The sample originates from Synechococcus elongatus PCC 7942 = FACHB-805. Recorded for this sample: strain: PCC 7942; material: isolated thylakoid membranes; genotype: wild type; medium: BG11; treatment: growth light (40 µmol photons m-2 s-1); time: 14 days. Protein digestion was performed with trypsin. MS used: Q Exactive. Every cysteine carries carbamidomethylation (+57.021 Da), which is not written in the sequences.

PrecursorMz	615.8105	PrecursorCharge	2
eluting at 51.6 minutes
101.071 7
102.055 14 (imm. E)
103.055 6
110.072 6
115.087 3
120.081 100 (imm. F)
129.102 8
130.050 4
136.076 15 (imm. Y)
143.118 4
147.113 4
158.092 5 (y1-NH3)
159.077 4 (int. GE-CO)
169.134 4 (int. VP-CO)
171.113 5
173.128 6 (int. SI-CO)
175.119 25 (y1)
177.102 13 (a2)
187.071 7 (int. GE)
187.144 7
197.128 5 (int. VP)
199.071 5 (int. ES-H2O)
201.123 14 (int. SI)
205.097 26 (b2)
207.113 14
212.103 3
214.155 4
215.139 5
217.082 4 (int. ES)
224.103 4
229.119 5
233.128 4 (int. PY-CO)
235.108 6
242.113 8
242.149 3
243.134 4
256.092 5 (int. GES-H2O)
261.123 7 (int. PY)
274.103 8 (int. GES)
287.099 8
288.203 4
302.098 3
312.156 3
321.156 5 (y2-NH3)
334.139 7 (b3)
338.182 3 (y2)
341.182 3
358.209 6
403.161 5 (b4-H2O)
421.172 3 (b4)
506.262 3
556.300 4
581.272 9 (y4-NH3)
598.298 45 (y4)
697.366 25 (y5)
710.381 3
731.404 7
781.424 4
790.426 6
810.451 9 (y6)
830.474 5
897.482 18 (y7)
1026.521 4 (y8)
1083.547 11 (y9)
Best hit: FGESIVPYYR
Estimated confidence: firm
Chemical formula: C59H83N13O16; Calculated monoisotopic mass: 1229.6081 Da; Cleavages seen: 8 of 9; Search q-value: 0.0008; Precursor neutral mass: 1229.606 Da; Termini: one end was not made by the enzyme; Residues whose order the peaks leave open: P7-Y8